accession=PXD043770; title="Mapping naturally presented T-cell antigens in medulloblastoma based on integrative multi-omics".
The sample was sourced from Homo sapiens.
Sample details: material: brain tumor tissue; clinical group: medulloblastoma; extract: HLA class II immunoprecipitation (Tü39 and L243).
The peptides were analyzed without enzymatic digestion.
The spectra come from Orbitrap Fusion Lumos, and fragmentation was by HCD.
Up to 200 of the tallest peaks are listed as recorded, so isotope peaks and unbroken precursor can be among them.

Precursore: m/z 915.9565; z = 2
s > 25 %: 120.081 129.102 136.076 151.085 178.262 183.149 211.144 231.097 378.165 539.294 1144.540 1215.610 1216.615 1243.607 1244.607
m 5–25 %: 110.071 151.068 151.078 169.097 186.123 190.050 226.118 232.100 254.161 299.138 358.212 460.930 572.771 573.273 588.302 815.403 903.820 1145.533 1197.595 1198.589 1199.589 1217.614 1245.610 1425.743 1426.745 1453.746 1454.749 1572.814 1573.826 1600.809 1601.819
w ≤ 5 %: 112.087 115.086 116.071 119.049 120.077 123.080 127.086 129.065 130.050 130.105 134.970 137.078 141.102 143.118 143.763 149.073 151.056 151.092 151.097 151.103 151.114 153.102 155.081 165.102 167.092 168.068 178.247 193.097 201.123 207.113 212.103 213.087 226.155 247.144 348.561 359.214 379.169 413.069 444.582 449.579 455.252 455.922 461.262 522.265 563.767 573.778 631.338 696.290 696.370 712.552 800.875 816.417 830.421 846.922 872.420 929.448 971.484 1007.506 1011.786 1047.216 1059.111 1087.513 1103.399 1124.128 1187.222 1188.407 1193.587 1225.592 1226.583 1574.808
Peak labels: y(2) (231.10); y(3) (378.17); y(5) (588.30); b(2) (254.16); b(5) (539.29); b(7) (815.40); b(8) (872.42); b(10) (1087.51); b(11) (1144.54); b(11) 2+ (572.77); b(12) (1243.61); b(14) (1453.75); b(15) (1600.81); y(2)-H2O (213.09); b(5)-NH3 (522.27); b(11)-H2O 2+ (563.77); b(12)-H2O (1225.59); a(12) (1215.61); a(14) (1425.74); a(15) (1572.81); int. PLF (358.21); imm. R-NH3 (112.09); imm. F (120.08); y(2) isotope (232.10); int. PLF isotope (359.21); y(3) isotope (379.17); b(11) 2+ isotope (573.27); b(11) 2+ 2nd isotope (573.78); a(12) isotope (1216.62); a(12) 2nd isotope (1217.61); b(12) isotope (1244.61); b(12) 2nd isotope (1245.61); a(14) isotope (1426.75); b(14) isotope (1454.75); a(15) isotope (1573.83); b(15) isotope (1601.82)
Match: RPAVDFEGTNGVPLFPD (0.99)
Modifications: none | Theoretical neutral mass: 1829.8948 Da | Error: +2.0 ppm | Explained intensity: 52% | Bond coverage: 9 of 16 | Species: Homo sapiens | Measured neutral mass: 1829.898 Da | Order not fixed by the main ion series: R1-P2, A3-D5, F6-E7, T9-N10, P13-L14, P16-D17